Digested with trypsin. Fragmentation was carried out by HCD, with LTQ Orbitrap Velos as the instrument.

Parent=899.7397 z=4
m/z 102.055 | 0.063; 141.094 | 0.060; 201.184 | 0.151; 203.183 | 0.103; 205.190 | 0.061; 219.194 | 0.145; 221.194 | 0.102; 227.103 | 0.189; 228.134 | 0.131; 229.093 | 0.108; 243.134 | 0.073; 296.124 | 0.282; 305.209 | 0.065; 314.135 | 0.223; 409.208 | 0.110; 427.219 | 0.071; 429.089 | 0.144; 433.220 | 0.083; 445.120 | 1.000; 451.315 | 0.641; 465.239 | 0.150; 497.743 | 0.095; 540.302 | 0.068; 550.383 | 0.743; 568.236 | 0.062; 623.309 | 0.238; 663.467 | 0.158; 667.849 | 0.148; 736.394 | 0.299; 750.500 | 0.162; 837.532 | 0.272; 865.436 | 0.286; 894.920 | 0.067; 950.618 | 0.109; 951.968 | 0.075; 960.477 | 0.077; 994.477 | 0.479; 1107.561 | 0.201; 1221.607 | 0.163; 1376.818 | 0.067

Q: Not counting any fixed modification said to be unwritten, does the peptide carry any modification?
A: Yes, as follows: an iTRAQ 8-plex tag on the N-terminus, carbamidomethylation on C1 and an iTRAQ 8-plex tag on K27.

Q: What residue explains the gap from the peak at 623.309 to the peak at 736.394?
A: Between the peaks lies a gap of 113.085, matching leucine or isoleucine (L/I), for which the residue mass is 113.084.

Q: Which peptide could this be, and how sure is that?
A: (+304.21)-C(+57.02)SALEELNLENNNISTLPESLLSSLVK(+304.21)
Conf.: 99%
Lower-ranked matches: nothing close

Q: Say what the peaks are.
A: Imm-E = 102.055, int(PE) = 227.103, int(LN) = 228.134, int(NN) = 229.093, int(LE) = 243.134, int(PES-H2O) = 296.124, tag ion = 305.209, int(PES) = 314.135, int(LPES) = 427.219, y1 = 451.315, b1 = 465.239, int(PESLL) = 540.302, y2 = 550.383, b3 = 623.309, y3 = 663.467, b4 = 736.394, y4 = 750.500, y5 = 837.532, b5 = 865.436, y6 = 950.618, b6 = 994.477, b7 = 1107.561, b8 = 1221.607, y10 = 1376.818

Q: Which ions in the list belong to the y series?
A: y1, y2, y3, y4, y5, y6 and y10.